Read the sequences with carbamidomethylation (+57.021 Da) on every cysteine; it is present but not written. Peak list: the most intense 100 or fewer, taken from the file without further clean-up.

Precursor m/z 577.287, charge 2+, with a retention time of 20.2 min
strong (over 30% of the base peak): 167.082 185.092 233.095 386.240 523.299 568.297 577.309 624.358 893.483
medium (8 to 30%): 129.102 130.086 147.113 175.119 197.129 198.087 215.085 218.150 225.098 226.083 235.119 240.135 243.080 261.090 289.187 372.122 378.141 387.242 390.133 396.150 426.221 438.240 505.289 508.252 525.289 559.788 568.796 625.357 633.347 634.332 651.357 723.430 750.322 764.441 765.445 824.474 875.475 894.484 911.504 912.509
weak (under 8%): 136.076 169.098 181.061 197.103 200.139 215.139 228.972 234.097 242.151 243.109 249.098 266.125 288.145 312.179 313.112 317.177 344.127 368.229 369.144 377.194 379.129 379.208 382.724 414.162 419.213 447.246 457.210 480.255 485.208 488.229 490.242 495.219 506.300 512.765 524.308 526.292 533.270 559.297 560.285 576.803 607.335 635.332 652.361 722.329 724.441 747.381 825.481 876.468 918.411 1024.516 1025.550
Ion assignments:
ion	m/z
y1 +K	147.113
y2 +A	218.150
y3 +A	289.187
y4 +P	386.240
y5 +H	523.299
y6 +Q	651.357
y7 +I	764.441
y7^2	382.724
y8 +E	893.483
y8^2	447.246
y9 +M	1024.516
y9^2	512.765
b2 +EM	261.090
b3 +E	390.133
y1-H2O	129.102
y1-NH3	130.086
y2-H2O	200.139
y4-H2O	368.229
y6-NH3	634.332
y8-H2O	875.475
y8-H2O^2	438.240
b2-H2O	243.080
b3-H2O	372.122
b4-H2O	485.208
b6-H2O	750.322
b8-H2O	918.411
a2	233.095
int. PA	169.098
int. HP	235.119
int. PAA	240.135
int. IQ	242.151
int. QH	266.125
int. HPAA	377.194
int. IQH	379.208
int. EIQH	508.252
a2 13C	234.097
y4 13C	387.242
y6-NH3 13C	635.332
y6 13C	652.361
y7 13C	765.445
y8 13C	894.484
Best match: EMEIQHPAAK (firm)
Mods: none | Theoretical neutral mass: 1152.5597 Da | Bonds covered: 9 of 9 | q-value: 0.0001 | Precursor neutral mass: 1152.559 Da

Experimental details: Digestion was done with trypsin. Spectra were recorded on Orbitrap Exploris 480 using HCD fragmentation.